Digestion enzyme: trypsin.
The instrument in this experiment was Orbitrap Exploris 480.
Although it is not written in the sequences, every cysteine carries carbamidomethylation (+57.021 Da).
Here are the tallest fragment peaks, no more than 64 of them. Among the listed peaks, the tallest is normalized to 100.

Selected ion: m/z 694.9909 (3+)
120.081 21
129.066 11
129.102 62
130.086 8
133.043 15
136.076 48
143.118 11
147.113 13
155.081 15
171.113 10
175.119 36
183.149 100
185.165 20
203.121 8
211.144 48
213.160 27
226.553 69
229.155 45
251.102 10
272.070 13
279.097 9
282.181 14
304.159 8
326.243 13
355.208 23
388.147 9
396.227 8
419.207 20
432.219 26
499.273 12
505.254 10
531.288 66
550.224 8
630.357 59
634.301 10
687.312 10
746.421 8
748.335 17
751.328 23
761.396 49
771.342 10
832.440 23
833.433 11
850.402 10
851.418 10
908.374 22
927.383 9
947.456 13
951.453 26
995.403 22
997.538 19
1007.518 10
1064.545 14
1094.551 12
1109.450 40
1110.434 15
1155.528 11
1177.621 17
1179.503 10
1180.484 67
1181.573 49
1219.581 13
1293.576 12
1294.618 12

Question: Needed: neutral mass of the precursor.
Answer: The calculation (m/z − 1.00728) × 3 returns 2081.951 Da.

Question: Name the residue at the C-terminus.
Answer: R = arginine.

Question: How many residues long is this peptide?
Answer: 20 amino acid residues.

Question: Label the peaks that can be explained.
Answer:
175.119 y1 +R
304.159 y2 +E
432.219 y3 +Q
531.288 y4 +V
630.357 y5 +V
761.396 y6 +M
832.440 y7 +A
947.456 y8 +D
1219.581 y11 +GTN
129.066 b2 +GA
388.147 int(GTND)
136.076 immonium Y

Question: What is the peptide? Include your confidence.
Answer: GAGGMVDYLGTNDAMVVQER
Reliability: 99%

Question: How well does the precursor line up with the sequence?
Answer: Theoretical m/z 694.9910; mass error -0.1 ppm.

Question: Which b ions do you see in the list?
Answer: b2.